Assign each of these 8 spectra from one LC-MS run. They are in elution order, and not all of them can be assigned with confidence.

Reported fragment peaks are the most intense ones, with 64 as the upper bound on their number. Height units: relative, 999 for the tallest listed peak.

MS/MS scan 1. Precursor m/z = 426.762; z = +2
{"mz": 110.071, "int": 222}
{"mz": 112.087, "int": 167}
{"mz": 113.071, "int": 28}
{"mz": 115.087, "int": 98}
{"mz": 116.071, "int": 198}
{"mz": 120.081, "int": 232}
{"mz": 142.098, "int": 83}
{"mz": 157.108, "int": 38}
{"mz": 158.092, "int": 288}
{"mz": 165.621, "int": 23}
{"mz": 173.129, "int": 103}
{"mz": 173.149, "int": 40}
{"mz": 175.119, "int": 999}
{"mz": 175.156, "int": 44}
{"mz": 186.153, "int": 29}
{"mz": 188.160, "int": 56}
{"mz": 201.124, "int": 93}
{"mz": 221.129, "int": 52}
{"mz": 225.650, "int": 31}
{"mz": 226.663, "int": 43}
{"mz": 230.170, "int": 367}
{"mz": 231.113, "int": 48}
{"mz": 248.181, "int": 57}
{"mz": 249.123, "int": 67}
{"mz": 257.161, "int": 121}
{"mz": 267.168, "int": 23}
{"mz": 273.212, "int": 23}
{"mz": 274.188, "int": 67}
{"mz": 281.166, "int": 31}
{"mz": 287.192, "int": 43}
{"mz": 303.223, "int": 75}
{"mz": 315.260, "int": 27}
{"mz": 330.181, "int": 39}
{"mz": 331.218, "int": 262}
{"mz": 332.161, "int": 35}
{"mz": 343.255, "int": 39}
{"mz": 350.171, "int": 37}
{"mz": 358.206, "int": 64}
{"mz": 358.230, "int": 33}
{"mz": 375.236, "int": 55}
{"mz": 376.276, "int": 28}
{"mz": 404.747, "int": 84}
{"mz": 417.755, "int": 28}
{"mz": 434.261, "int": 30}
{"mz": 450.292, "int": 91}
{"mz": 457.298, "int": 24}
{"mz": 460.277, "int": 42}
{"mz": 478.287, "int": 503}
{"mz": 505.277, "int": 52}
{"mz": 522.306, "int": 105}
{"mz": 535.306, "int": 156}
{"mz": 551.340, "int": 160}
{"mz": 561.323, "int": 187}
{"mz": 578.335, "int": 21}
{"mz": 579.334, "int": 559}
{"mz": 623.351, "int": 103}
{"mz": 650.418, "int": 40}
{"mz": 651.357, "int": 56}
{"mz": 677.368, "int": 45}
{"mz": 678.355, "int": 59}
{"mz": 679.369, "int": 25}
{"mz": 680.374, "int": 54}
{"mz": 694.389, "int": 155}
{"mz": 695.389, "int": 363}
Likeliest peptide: unidentified

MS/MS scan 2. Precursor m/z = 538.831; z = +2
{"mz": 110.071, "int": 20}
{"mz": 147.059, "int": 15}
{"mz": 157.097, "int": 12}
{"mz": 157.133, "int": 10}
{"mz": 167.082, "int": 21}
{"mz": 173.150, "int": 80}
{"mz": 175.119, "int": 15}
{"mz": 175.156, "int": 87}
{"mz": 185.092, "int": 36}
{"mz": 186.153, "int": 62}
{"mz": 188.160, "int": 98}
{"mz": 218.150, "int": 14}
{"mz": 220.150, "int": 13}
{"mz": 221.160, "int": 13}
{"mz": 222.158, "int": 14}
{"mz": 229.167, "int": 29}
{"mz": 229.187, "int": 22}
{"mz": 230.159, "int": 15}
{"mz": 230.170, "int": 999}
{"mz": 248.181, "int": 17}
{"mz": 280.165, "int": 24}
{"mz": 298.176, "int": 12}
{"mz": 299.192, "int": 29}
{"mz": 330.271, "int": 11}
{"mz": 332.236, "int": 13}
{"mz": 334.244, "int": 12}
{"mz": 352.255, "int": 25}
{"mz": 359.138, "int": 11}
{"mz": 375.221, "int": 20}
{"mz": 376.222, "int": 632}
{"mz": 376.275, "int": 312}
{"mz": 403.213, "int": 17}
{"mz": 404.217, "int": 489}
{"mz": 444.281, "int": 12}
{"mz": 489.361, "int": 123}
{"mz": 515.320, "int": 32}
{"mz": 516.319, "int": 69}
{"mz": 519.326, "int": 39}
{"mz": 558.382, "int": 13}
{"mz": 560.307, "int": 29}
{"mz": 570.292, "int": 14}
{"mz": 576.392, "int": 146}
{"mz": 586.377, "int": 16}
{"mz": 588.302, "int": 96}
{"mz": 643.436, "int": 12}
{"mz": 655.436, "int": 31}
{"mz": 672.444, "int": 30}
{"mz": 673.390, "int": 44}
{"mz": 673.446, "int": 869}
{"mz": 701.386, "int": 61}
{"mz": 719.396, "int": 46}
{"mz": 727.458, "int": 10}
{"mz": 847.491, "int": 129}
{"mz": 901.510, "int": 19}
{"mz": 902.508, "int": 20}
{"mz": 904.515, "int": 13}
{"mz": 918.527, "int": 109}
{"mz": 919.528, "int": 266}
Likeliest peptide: not identified

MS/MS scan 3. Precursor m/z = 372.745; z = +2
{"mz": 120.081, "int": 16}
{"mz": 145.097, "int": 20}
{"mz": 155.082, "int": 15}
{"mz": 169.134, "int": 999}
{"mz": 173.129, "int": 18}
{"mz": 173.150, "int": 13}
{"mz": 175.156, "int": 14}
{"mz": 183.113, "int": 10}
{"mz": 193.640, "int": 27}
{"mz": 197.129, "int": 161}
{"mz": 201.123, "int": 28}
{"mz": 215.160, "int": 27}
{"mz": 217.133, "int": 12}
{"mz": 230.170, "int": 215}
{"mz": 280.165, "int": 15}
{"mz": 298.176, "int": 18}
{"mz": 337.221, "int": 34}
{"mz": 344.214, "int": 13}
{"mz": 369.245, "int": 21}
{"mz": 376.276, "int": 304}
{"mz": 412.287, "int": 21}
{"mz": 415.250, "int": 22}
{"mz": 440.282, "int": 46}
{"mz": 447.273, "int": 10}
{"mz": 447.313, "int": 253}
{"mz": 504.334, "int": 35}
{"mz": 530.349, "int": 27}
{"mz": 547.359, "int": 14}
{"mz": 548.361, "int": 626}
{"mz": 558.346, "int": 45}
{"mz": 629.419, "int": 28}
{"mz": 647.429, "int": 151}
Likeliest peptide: no reliable match

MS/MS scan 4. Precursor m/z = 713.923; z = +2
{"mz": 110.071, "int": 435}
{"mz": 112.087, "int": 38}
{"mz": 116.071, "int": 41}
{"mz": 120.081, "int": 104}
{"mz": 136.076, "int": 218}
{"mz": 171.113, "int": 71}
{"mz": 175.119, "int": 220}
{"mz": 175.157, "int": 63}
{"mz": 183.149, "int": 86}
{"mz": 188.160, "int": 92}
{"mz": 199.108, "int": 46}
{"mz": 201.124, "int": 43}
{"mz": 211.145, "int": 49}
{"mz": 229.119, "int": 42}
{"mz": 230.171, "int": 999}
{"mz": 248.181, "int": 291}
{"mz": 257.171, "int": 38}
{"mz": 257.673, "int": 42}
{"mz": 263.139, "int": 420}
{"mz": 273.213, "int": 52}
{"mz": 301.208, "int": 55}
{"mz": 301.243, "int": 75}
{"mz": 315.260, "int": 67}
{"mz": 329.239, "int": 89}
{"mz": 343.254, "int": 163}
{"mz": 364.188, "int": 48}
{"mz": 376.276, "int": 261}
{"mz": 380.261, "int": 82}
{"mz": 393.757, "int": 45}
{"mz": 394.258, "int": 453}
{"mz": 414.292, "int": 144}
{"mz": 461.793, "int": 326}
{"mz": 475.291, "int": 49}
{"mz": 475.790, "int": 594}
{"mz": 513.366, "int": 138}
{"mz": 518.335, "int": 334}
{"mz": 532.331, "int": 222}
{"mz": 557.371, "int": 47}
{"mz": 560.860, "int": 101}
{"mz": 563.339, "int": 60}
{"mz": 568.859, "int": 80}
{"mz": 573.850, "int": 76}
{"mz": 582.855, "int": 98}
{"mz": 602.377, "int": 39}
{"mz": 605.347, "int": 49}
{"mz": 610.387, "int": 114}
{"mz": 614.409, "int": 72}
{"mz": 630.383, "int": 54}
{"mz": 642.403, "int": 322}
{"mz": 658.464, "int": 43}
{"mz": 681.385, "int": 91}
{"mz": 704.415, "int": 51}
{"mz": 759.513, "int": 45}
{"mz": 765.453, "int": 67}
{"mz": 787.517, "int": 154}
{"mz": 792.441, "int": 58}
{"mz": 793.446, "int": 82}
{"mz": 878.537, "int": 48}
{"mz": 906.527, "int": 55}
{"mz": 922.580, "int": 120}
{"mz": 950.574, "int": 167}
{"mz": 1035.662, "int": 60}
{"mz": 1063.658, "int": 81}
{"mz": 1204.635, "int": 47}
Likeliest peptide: none found

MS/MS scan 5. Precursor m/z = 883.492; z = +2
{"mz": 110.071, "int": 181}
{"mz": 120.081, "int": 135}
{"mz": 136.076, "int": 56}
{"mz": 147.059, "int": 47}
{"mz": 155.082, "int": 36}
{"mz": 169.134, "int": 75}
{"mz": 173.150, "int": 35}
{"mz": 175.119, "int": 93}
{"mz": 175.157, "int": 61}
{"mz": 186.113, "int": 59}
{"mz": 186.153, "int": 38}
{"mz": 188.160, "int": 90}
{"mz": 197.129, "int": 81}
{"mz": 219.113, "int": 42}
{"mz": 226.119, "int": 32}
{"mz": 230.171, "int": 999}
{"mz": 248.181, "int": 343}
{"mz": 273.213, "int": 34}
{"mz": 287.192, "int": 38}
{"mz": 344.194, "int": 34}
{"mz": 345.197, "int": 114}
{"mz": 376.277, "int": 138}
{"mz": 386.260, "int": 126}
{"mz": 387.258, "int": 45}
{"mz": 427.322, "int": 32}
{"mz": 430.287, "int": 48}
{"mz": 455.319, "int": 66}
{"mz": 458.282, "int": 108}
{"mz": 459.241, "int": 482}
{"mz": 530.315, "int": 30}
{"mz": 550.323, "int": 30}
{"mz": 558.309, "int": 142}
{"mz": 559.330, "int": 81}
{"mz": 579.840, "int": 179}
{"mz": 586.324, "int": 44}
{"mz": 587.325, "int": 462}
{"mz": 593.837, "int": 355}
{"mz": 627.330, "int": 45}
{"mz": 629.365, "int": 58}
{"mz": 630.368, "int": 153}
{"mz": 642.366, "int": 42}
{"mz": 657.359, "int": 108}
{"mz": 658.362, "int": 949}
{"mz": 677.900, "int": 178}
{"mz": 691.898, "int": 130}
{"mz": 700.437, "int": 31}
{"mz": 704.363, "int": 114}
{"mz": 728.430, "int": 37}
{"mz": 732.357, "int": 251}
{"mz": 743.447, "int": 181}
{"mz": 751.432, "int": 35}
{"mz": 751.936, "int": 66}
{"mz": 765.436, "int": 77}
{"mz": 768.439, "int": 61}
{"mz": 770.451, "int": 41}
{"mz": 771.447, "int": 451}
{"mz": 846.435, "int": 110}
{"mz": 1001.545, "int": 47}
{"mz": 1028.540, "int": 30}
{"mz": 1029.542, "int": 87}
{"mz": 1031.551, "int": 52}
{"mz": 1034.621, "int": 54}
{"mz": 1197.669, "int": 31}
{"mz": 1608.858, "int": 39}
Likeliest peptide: none found

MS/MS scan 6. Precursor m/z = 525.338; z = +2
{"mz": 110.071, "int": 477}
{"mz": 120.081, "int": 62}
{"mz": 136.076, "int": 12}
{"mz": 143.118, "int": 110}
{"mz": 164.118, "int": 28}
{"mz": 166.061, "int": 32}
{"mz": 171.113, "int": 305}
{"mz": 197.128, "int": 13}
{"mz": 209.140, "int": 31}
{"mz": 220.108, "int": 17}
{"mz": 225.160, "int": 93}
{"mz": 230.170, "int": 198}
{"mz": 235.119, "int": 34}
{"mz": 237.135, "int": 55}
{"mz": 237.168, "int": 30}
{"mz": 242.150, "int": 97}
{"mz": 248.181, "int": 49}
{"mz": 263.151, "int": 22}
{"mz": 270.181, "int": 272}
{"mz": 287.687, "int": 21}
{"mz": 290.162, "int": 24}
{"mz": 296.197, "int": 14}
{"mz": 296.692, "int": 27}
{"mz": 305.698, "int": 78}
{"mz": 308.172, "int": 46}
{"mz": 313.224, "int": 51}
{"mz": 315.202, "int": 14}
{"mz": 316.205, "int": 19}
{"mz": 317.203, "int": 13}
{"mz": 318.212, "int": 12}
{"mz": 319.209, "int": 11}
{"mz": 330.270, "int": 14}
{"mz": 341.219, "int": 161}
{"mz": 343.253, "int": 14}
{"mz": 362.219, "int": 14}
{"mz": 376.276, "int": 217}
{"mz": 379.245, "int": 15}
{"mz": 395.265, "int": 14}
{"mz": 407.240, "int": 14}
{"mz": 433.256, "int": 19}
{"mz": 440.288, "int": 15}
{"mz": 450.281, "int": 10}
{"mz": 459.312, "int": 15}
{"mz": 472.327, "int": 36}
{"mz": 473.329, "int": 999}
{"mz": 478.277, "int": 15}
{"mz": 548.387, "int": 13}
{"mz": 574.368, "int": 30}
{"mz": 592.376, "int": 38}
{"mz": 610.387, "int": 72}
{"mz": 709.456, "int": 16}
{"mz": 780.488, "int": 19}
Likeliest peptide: no confident match

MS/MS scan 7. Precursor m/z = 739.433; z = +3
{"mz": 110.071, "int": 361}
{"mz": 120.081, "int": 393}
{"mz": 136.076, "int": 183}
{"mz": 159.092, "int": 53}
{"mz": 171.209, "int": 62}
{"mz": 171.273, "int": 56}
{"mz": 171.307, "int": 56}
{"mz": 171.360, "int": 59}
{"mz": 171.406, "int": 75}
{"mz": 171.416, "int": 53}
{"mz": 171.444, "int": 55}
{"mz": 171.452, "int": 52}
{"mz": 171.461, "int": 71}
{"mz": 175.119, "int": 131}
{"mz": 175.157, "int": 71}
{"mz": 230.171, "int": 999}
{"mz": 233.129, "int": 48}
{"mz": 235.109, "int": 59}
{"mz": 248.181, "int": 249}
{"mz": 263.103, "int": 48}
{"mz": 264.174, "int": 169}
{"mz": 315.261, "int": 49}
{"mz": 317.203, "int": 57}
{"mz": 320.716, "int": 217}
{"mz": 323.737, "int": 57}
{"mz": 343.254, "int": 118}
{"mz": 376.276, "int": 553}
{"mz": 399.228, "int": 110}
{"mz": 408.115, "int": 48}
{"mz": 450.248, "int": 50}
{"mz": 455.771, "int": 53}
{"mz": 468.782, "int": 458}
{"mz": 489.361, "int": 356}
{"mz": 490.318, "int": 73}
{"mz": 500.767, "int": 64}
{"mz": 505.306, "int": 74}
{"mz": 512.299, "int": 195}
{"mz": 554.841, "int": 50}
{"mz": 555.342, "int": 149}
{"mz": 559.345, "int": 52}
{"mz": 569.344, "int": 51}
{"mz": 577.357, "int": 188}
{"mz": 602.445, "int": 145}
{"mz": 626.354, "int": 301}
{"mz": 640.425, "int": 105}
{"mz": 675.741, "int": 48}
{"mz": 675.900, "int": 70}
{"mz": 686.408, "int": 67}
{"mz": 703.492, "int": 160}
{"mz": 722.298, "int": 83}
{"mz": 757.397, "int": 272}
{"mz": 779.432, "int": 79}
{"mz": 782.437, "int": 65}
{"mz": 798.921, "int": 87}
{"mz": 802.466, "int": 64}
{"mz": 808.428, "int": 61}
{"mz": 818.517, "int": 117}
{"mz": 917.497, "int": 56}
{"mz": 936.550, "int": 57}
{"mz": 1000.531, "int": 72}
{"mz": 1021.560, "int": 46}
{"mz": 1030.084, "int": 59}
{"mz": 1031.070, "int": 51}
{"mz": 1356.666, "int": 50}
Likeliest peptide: [TMT6plex]-SK[TMT6plex]FDSLDFDTLLK[TMT6plex]
Conf.: 99%
Monoisotopic mass: 2215.2709 Da
Interpreted peaks: 376.276 is y1 | 489.361 is y2 | 602.445 is y3 | 703.492 is y4 | 818.517 is y5 | 317.203 is b1 | 936.550 is b4 | 468.782 is b4^2+ | 512.299 is b5^2+ | 626.354 is b7^2+ | 757.397 is b9^2+ | 798.921 is b10-H2O^2+ | 120.081 is Imm-F | 230.171 is intact tag

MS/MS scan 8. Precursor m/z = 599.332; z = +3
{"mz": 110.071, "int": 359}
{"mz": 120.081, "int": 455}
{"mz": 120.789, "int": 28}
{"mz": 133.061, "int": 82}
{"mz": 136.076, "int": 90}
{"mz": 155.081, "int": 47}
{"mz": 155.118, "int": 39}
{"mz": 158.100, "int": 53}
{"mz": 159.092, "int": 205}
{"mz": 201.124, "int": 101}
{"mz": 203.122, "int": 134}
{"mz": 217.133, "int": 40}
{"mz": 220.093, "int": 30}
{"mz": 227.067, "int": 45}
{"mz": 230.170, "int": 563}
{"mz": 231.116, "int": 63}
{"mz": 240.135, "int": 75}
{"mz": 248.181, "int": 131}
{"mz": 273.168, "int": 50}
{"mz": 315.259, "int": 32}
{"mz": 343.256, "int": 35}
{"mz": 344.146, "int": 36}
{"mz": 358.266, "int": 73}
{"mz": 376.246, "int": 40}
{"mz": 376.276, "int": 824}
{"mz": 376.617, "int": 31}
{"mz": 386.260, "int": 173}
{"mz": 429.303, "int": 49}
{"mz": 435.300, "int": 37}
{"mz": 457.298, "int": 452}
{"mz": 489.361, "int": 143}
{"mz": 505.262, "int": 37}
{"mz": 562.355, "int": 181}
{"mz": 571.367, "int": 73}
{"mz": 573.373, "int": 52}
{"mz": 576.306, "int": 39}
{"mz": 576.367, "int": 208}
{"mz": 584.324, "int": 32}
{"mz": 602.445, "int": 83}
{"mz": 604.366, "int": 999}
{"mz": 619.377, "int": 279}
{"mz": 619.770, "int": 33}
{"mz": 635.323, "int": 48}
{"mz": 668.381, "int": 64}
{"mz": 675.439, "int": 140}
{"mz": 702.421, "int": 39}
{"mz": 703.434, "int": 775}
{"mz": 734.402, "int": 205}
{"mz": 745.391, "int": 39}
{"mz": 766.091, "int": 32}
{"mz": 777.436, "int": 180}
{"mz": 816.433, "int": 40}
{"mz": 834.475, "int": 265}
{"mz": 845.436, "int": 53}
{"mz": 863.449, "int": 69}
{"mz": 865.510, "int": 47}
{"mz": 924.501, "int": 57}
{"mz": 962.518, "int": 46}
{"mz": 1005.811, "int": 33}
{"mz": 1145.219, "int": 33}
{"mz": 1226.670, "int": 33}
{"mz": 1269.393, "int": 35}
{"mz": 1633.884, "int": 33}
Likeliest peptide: [TMT6plex]-GVAFVMVEDGWK[TMT6plex]
Conf.: 99%
Monoisotopic mass: 1794.9744 Da
Interpreted peaks: 376.276 is y1 | 562.355 is y2 | 619.377 is y3 | 734.402 is y4 | 863.449 is y5 | 962.518 is y6 | 386.260 is b2 | 457.298 is b3 | 604.366 is b4 | 703.434 is b5 | 834.475 is b6 | 273.168 is y2-NH3^2+ | 845.436 is y5-H2O | 358.266 is a2 | 429.303 is a3 | 576.367 is a4 | 675.439 is a5 | 203.122 is VM-CO internal | 231.116 is VM internal | 344.146 is VED internal | 120.081 is Imm-F | 159.092 is Imm-W | 230.170 is intact tag

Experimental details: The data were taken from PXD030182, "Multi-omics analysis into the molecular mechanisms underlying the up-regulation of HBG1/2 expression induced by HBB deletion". The sample analysed here came from Homo sapiens. The study asks how homozygous knockout of HBB in the human erythroid progenitor cell line HUDEP2 leads to up-regulation of HBG1/2 (fetal globin). Wild-type and HBB-knockout cells (three biological replicates each) were compared by ATAC-seq, RNA-seq, TMT-labelled proteomics and TiO2-enriched phosphoproteomics. Recorded for this sample: strain: HUDEP2; material: cells; mixed conditions: wild type and HBB knockout. Proteins were digested with trypsin. How were the spectra acquired? On LTQ Orbitrap, using HCD.